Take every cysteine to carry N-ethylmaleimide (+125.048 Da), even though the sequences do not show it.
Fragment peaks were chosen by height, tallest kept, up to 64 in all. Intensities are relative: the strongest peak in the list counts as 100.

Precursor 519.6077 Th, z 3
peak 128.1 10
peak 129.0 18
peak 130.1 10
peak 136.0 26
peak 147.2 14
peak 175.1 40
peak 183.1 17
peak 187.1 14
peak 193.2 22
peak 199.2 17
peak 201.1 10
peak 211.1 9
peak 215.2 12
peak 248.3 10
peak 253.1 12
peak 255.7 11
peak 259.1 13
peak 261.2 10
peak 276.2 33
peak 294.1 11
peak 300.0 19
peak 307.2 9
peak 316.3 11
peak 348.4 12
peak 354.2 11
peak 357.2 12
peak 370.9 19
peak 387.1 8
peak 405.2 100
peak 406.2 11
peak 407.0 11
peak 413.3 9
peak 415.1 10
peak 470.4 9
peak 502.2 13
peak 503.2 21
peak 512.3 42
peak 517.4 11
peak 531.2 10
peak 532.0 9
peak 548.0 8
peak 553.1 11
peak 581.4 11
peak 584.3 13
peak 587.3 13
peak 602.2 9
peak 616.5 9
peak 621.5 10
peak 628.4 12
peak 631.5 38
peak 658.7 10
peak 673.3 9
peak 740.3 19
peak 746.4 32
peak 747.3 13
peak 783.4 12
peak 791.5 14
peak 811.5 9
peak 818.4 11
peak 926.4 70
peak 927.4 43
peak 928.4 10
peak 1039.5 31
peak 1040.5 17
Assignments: 175.1 y1, 253.1 b2-NH3, 259.1 y2-NH3, 276.2 y2, 316.3 y5(2+), 370.9 b5(2+), 405.2 y3, 512.3 b4, 631.5 y5, 740.3 b5, 746.4 y6, 747.3 y6 iso1, 811.5 b6, 926.4 b7, 927.4 b7 iso1, 1039.5 b8, 1040.5 b8 iso1
Peptide candidates:
1. LRLECADLLETR (secure, 99%)
Modified residues: only the fixed ones; Formula: C66H113N19O22S; Mass error: -1.0 ppm; Matched intensity: 49%; Bond coverage: 8 of 11; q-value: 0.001; Taxon: Homo sapiens; Residues whose order the peaks leave open: L1-E4

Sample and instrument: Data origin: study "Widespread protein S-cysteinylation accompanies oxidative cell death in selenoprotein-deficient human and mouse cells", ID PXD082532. The study's record names Homo sapiens and Mus musculus. Conditions of this sample: extract: in-gel tryptic digest. Digested with trypsin. Acquired on Orbitrap Fusion Lumos with HCD. Expect fragment mass errors of up to 0.5 m/z.